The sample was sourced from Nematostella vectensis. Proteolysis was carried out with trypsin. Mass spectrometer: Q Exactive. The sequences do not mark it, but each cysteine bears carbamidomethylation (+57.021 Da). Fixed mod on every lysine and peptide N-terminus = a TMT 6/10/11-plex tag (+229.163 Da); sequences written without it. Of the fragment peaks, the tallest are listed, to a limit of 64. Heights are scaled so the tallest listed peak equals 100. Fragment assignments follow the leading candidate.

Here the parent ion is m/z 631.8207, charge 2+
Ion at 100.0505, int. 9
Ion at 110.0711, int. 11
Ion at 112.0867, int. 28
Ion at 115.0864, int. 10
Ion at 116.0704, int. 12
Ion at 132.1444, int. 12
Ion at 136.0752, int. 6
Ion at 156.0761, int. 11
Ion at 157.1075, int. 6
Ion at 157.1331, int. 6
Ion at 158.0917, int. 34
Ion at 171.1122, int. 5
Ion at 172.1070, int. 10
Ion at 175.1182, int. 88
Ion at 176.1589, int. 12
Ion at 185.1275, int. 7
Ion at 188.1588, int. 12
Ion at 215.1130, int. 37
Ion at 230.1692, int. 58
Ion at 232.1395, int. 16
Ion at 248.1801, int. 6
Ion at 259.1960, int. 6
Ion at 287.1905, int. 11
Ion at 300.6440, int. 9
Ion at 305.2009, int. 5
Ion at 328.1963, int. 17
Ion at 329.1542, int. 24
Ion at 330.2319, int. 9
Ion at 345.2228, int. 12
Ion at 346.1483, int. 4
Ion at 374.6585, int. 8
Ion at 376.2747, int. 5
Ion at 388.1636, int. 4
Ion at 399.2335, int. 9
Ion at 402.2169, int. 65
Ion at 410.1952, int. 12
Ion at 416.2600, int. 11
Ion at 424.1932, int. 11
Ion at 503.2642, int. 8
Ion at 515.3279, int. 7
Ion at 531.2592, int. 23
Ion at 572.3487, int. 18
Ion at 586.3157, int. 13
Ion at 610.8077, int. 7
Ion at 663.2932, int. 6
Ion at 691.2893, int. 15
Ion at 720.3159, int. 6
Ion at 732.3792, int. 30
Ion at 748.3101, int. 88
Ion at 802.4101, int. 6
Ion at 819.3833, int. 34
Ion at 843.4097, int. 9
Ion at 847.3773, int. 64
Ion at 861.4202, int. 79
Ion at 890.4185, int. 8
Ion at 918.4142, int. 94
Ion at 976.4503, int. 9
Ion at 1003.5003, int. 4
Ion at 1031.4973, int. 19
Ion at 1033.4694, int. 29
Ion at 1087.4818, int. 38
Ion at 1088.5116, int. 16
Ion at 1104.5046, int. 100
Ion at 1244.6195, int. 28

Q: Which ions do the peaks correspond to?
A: y1 +R at 175.1182; y2 +G at 232.1395; y3 +L at 345.2228; y4 +A at 416.2600; y5 +V at 515.3279; y6 +G at 572.3487; y7 +C at 732.3792; y8 +E at 861.4202; y9 +D at 976.4503; b1 +G at 287.1905; b2 +D at 402.2169; b3 +E at 531.2592; b4 +C at 691.2893; b5 +G at 748.3101; b6 +V at 847.3773; b7 +A at 918.4142; b8 +L at 1031.4973; b9 +G at 1088.5116; y1-H2O at 157.1075; y1-NH3 at 158.0917; y2-NH3 at 215.1130; y3-NH3 at 328.1963; y4-NH3 at 399.2335; y8-H2O at 843.4097; a1 at 259.1960; a3 at 503.2642; a4 at 663.2932; a5 at 720.3159; a6 at 819.3833; a7 at 890.4185; a8 at 1003.5003; AL-CO internal at 157.1331; VA internal at 171.1122; AL internal at 185.1275; CGVA internal at 388.1636; immonium R-NH3 at 112.0867; intact tag at 230.1692

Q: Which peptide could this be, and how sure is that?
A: GDECGVALGR
Est. probability: 99%